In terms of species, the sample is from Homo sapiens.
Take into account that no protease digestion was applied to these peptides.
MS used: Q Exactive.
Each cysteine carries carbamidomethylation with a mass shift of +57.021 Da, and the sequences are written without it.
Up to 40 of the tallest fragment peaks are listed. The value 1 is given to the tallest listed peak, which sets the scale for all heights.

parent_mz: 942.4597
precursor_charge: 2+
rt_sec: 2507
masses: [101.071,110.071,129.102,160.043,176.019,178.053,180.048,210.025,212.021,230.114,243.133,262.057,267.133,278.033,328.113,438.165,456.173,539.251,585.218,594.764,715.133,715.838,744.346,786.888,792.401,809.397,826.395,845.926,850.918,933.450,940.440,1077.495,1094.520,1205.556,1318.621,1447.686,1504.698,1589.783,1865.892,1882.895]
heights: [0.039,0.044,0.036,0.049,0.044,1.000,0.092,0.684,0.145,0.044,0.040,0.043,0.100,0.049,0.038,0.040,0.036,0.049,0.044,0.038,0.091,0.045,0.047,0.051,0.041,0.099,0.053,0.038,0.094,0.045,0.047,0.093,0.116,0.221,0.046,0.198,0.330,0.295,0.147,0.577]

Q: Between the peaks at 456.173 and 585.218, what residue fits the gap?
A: The residue mass of glutamate (E) is 129.043, which matches the gap of 129.045.

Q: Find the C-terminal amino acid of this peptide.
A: Residue: phenylalanine (F).

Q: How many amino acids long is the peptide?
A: 16 residues.

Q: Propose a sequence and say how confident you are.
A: (-17.03)-QDTQEKLNHQLEGLTF, 0.99

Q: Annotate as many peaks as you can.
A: Imm-Q (101.071); Imm-H (110.071); y2 (267.133); b3 (328.113); b4-H2O (438.165); b4 (456.173); b9²⁺ (539.251); b5 (585.218); b10-NH3²⁺ (594.764); b12-NH3²⁺ (715.838); b13-NH3²⁺ (744.346); b14²⁺ (809.397); b7 (826.395); b15-H2O²⁺ (850.918); precursor-H2O²⁺ (933.450); b8 (940.440); b9 (1077.495); b10 (1205.556); b12 (1447.686); b13 (1504.698)

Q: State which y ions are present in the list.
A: y2.

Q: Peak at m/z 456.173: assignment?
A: The annotation at m/z 456.173 is b4, which stands for the first 4 residues (QDTQ), charge 1+.

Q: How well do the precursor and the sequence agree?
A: The calculated value is m/z 942.4603, and the resulting error is -0.7 ppm.

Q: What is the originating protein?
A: Apolipoprotein A-IV (APOA4, P06727), residues 228 to 243.